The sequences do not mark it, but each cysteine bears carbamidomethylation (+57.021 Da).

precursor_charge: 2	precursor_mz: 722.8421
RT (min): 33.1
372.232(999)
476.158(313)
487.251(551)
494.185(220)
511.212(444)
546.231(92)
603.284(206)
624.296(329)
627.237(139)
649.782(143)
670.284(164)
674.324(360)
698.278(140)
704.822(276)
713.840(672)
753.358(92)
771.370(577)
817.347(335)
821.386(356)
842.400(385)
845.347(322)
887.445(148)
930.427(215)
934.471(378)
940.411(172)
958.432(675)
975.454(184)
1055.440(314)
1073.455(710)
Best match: KPDFDAFIDPQK, carrying an aluminium ion in place of three protons (+23.958 Da) at an undetermined site
Certainty: strong
Peaks accounted for: 1073.46 = b9, 713.84 = precursor-H2O^2, 771.37 = y6, 511.21 = y4, 842.40 = y7, 934.47 = b8, 674.32 = b6, 821.39 = b7, 624.30 = y5, 1055.44 = b9-H2O, 494.19 = y4-NH3, 603.28 = b5, 940.41 = y8-NH3, 649.78 = b11^2, 753.36 = y6-H2O

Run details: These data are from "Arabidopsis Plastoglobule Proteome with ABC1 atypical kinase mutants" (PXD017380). The sample analysed here came from Arabidopsis thaliana. The sample: strain: Col-0; time: 2.5 weeks growth; medium: soil, 16 hour photoperiod. The peptides come from proteins digested with trypsin. What were the spectra measured on? Q Exactive.